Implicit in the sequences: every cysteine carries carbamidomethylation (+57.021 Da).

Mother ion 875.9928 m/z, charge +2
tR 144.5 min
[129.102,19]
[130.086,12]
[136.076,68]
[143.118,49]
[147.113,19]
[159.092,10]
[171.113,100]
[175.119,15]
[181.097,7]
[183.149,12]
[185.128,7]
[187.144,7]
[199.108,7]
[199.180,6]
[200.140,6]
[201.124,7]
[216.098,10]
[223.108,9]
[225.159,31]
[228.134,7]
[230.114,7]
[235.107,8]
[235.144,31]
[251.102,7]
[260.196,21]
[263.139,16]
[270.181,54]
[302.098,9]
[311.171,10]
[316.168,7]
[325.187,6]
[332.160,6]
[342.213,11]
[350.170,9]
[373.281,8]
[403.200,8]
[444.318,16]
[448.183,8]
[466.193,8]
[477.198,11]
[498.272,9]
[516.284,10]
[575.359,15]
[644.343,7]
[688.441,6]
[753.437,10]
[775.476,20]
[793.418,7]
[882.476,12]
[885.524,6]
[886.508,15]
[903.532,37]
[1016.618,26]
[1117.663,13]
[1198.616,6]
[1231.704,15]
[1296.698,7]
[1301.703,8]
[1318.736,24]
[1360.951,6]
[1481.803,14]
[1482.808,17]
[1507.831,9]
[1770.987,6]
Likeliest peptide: AVVYSNTIQSIMAIIK
Match confidence: 99%
Modified residues: none
Chemical formula: C79H135N19O23S
Precursor mass error: +0.7 ppm
Explained intensity: 73%
Backbone bonds with an ion: 14 of 15
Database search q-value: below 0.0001
Taxon: Dicentrarchus labrax
Observed mass: 1749.971 Da
Order not fixed by the main ion series: A1-V2
Explained peaks: b2 at 171.113, Y immonium at 136.076, b3 at 270.181, a2 at 143.118, y8 at 903.532, int. VY-CO at 235.144, y9 at 1016.618, y12 at 1318.736, y2 at 260.196, y7 at 775.476, y1 at 147.113, y1-H2O at 129.102, y13 13C at 1482.808, int. VY at 263.139, y4 at 444.318, y8-NH3 at 886.508, y11 at 1231.704, y5 at 575.359, y13 at 1481.803, y10 at 1117.663, y1-NH3 at 130.086, int. NT at 216.098, int. VYS at 350.170, int. YS-CO at 223.108, int. YSNT at 466.193, y3 at 373.281, y12-NH3 at 1301.703, int. SIMA at 403.200, int. AI at 185.128, int. SI at 201.124, int. YS at 251.102, int. IMA at 316.168, y6 at 688.441, y8-H2O at 885.524, int. VYS-H2O at 332.160

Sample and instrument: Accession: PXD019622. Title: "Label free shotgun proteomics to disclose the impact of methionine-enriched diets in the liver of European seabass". The sample was taken from Dicentrarchus labrax. The sample: material: liver; time: 85 days of feeding. Proteolysis: trypsin. MS used: Q Exactive.